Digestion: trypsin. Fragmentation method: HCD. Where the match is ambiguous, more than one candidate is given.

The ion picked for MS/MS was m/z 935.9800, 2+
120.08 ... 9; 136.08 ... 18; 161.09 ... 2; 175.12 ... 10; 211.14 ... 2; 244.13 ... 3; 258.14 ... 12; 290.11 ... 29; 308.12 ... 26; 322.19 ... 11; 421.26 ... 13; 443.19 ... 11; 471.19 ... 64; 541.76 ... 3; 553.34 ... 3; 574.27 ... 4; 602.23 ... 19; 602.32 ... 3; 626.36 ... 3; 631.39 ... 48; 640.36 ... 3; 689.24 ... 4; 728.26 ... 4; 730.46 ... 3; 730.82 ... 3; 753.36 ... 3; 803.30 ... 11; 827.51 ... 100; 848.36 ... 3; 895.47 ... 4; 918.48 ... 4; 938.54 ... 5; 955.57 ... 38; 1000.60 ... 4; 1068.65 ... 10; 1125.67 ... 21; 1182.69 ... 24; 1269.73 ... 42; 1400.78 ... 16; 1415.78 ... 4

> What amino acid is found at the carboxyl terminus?
Arginine, i.e. R.

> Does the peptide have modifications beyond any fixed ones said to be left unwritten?
Yes, list carbamylation on the N-terminus.

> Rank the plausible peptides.
  [+43.0058]-TYYMSGGLQPVPIVFR, high

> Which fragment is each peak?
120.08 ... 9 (imm F); 136.08 ... 18 (imm Y); 161.09 ... 2 (unknown); 175.12 ... 10 (y1+); 211.14 ... 2 (internal PI); 244.13 ... 3 (unknown); 258.14 ... 12 (unknown); 290.11 ... 29 (b2-H2O+); 308.12 ... 26 (b2+); 322.19 ... 11 (y2+); 421.26 ... 13 (y3+); 443.19 ... 11 (a3+); 471.19 ... 64 (b3+); 541.76 ... 3 (unknown); 553.34 ... 3 (unknown); 574.27 ... 4 (unknown); 602.23 ... 19 (b4+); 602.32 ... 3 (unknown); 626.36 ... 3 (y12-H2O++); 631.39 ... 48 (y5+); 640.36 ... 3 (unknown); 689.24 ... 4 (unknown); 728.26 ... 4 (unknown); 730.46 ... 3 (y6+); 730.82 ... 3 (unknown); 753.36 ... 3 (unknown); 803.30 ... 11 (b7+); 827.51 ... 100 (y7+); 848.36 ... 3 (unknown); 895.47 ... 4 (unknown); 918.48 ... 4 (unknown); 938.54 ... 5 (y8-NH3+); 955.57 ... 38 (y8+); 1000.60 ... 4 (unknown); 1068.65 ... 10 (y9+); 1125.67 ... 21 (y10+); 1182.69 ... 24 (y11+); 1269.73 ... 42 (y12+); 1400.78 ... 16 (y13+); 1415.78 ... 4 (unknown)

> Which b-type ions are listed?
b2, b3, b4 and b7.

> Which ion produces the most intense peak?
The m/z 827.51 peak is y7+, meaning the last 7 residues (PVPIVFR), charge 1+.